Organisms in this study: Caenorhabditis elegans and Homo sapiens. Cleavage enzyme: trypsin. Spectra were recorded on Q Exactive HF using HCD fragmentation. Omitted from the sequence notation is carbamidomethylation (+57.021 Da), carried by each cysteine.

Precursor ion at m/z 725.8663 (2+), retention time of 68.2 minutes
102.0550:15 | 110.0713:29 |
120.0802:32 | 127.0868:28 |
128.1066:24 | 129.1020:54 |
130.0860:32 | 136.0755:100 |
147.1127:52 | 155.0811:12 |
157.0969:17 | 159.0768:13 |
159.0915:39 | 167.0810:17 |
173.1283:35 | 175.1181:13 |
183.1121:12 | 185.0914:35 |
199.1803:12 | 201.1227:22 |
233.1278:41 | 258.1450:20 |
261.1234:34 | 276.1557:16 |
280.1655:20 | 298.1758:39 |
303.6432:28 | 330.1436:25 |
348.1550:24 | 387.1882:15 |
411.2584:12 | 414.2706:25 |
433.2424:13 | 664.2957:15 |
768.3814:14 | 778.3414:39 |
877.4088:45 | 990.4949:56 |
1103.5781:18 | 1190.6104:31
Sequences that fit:
#1 YPSIIVNCVEEK, 0.99
Molecular formula: C64H103N15O21S | Monoisotopic mass: 1449.7174 Da | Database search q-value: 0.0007 | Protein: 5'-3' exoribonuclease 2 (XRN2, Q9H0D6) | Residues: 14-25 | Organism: Homo sapiens
Interpreted peaks:
  136.0755 imm Y
  990.4949 y8
  129.1020 y1-H2O
  147.1127 y1
  877.4088 y7
  233.1278 a2
  298.1758 internal PSI
  778.3414 y6
  173.1283 internal SI-CO
  185.0914 internal PS
  261.1234 b2
  130.0860 y1-NH3
  1190.6104 y10
  330.1436 b3-H2O
  348.1550 b3
  201.1227 internal SI
  258.1450 y2-H2O
  280.1655 internal PSI-H2O
  1103.5781 y9
  157.0969 internal PS-CO
  167.0810 internal PS-H2O
  276.1557 y2
  102.0550 imm E
  664.2957 y5
  387.1882 y3-H2O
  411.2584 internal PSII
  183.1121 internal SI-H2O